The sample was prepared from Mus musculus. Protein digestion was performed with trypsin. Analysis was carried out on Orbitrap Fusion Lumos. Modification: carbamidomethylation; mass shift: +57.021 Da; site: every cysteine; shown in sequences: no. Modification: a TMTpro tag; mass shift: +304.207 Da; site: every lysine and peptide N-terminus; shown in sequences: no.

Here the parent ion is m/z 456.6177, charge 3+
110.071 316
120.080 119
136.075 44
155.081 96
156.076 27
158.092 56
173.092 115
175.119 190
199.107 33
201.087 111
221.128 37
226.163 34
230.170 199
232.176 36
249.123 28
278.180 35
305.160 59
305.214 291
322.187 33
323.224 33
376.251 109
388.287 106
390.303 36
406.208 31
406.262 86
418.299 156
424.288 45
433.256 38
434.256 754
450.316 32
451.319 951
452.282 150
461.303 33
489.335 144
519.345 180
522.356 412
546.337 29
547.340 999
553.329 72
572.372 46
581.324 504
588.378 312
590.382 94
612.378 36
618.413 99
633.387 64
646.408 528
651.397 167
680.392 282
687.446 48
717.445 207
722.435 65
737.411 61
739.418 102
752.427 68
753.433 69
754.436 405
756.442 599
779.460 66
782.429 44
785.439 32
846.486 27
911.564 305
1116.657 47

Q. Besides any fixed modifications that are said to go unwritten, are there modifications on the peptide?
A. The answer is no.

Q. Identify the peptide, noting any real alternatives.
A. ELVAEAK
How sure: near certain

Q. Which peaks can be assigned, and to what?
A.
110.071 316 none
120.080 119 none
136.075 44 none
155.081 96 none
156.076 27 none
158.092 56 none
173.092 115 internal AE-CO
175.119 190 none
199.107 33 none
201.087 111 internal AE
221.128 37 none
226.163 34 y1^2+
230.170 199 none
232.176 36 none
249.123 28 none
278.180 35 none
305.160 59 none
305.214 291 intact tag
322.187 33 none
323.224 33 none
376.251 109 none
388.287 106 none
390.303 36 none
406.208 31 none
406.262 86 a1
418.299 156 none
424.288 45 none
433.256 38 none
434.256 754 b1
450.316 32 none
451.319 951 y1
452.282 150 none
461.303 33 none
489.335 144 none
519.345 180 a2
522.356 412 y2
546.337 29 none
547.340 999 b2
553.329 72 none
572.372 46 none
581.324 504 none
588.378 312 none
590.382 94 none
612.378 36 none
618.413 99 a3
633.387 64 y3-H2O
646.408 528 b3
651.397 167 y3
680.392 282 none
687.446 48 none
717.445 207 b4
722.435 65 y4
737.411 61 none
739.418 102 none
752.427 68 none
753.433 69 none
754.436 405 none
756.442 599 none
779.460 66 none
782.429 44 none
785.439 32 none
846.486 27 b5
911.564 305 none
1116.657 47 none

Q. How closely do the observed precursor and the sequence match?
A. With a calculated m/z of 456.6178, the error comes to -0.3 ppm.

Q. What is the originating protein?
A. Serine/threonine-protein kinase 10 (Stk10, O55098), residues 305 to 311.